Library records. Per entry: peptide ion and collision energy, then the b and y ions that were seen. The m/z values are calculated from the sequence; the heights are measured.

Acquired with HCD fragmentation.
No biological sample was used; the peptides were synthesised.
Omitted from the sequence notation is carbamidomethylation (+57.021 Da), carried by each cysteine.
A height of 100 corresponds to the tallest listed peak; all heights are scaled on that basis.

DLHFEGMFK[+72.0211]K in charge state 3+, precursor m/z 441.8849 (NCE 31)
147.113	26	y1
229.118	9	b2
247.652	16	y3^2
313.173	16	y4^2
347.229	63	y2
350.158	4	b6^2
366.177	57	b3
406.205	3	y6^2
489.213	2	b8^2
494.297	100	y3
513.246	12	b4
548.268	8	y8^2
589.271	3	b9^2
625.338	10	y4
642.288	10	b5
682.359	14	y5
699.310	44	b6
811.402	1	y6
830.350	4	b7
958.470	2	y7
1095.529	1	y8

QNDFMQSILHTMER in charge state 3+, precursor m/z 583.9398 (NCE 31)
175.119	35	y1
304.162	14	y2
337.158	9	y5^2
393.700	19	y6^2
435.202	16	y3
493.758	28	y8^2
505.204	4	b4
536.250	99	y4
557.787	52	y9^2
623.308	68	y10^2
636.245	3	b5
673.309	100	y5
696.842	30	y11^2
754.355	8	y12^2
786.393	73	y6
811.377	31	y13^2
899.477	3	y7
986.509	55	y8
1114.567	26	y9
1245.608	27	y10

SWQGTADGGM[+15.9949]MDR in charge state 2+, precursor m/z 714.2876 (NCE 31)
175.119	91	y1
274.119	100	b2
290.146	18	y2
399.149	7	y7^2
402.177	19	b3
421.186	12	y3
434.668	3	y8^2
459.199	4	b4
568.222	2	y4
577.732	3	y11^2
631.283	1	b6
682.265	35	y6
797.292	13	y7
803.332	1	b8
868.329	29	y8
969.376	12	y9
1026.398	24	y10
1138.429	13	b11
1154.457	8	y11

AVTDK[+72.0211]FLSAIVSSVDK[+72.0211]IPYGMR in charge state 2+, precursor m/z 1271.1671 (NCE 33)
171.113	3	b2
175.119	16	y1
272.160	6	b3
306.159	3	y2
363.181	5	y3
387.187	5	b4
526.244	4	y4
587.304	9	b5
623.297	100	y5
734.372	11	b6
736.381	13	y6
847.456	5	b7
934.488	4	b8
936.497	38	y7
1005.525	6	b9
1051.524	14	y8
1118.591	6	b20^2
1118.609	6	b10
1150.593	7	y9
1237.625	17	y10
1324.657	37	y11
1423.725	37	y12
1536.809	25	y13
1607.846	16	y14
1694.878	27	y15
1807.962	12	y16
1955.031	4	y17